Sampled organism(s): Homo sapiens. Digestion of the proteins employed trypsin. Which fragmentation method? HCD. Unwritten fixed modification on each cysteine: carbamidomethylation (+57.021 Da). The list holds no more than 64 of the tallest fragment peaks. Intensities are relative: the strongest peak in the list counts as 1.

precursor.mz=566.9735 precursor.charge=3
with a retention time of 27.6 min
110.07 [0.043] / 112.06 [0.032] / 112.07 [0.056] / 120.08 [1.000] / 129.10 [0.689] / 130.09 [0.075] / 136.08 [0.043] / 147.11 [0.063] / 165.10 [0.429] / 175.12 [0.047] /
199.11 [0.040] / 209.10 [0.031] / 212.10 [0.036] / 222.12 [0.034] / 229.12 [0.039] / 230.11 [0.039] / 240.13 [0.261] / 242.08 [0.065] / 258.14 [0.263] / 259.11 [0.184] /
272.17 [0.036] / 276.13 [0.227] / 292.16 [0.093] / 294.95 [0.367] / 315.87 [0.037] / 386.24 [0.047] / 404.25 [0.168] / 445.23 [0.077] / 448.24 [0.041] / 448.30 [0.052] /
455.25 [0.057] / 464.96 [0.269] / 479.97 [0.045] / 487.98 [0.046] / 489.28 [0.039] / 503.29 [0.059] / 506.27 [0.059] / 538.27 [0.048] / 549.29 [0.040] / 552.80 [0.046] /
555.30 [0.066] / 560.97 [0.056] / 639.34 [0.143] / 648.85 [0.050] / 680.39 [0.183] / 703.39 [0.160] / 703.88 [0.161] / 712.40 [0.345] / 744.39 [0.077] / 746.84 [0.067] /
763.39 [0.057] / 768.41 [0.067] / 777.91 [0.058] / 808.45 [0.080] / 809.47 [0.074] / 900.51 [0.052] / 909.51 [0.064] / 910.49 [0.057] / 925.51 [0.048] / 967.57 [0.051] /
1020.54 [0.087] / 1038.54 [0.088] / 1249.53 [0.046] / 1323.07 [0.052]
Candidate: FQKEKETGALYKEK 99%
Chemical formula: C77H123N19O24
Calculated monoisotopic mass: 1697.8988 Da
Mass error: -0.1 ppm
Protein's organism: Homo sapiens
Measured neutral mass: 1697.899 Da
Peak identities:
110.07 [0.043] [?] / 112.06 [0.032] [?] / 112.07 [0.056] [?] / 120.08 [1.000] [immonium F] / 129.10 [0.689] [y1-H2O] / 130.09 [0.075] [y1-NH3] / 136.08 [0.043] [immonium Y] / 147.11 [0.063] [y1] / 165.10 [0.429] [?] / 175.12 [0.047] [?] /
199.11 [0.040] [?] / 209.10 [0.031] [?] / 212.10 [0.036] [int. TGA-H2O] / 222.12 [0.034] [?] / 229.12 [0.039] [?] / 230.11 [0.039] [int. TGA] / 240.13 [0.261] [?] / 242.08 [0.065] [?] / 258.14 [0.263] [y2-H2O] / 259.11 [0.184] [b2-NH3] /
272.17 [0.036] [?] / 276.13 [0.227] [b2] / 292.16 [0.093] [int. YK] / 294.95 [0.367] [?] / 315.87 [0.037] [?] / 386.24 [0.047] [y3-H2O] / 404.25 [0.168] [y3] / 445.23 [0.077] [?] / 448.24 [0.041] [?] / 448.30 [0.052] [?] /
455.25 [0.057] [y8^2] / 464.96 [0.269] [?] / 479.97 [0.045] [?] / 487.98 [0.046] [?] / 489.28 [0.039] [?] / 503.29 [0.059] [?] / 506.27 [0.059] [?] / 538.27 [0.048] [?] / 549.29 [0.040] [?] / 552.80 [0.046] [?] /
555.30 [0.066] [?] / 560.97 [0.056] [precursor-H2O^3] / 639.34 [0.143] [b11-H2O^2] / 648.85 [0.050] [?] / 680.39 [0.183] [y5] / 703.39 [0.160] [?] / 703.88 [0.161] [?] / 712.40 [0.345] [?] / 744.39 [0.077] [?] / 746.84 [0.067] [?] /
763.39 [0.057] [?] / 768.41 [0.067] [?] / 777.91 [0.058] [?] / 808.45 [0.080] [y7] / 809.47 [0.074] [?] / 900.51 [0.052] [?] / 909.51 [0.064] [y8] / 910.49 [0.057] [?] / 925.51 [0.048] [?] / 967.57 [0.051] [?] /
1020.54 [0.087] [y9-H2O] / 1038.54 [0.088] [y9] / 1249.53 [0.046] [?] / 1323.07 [0.052] [?]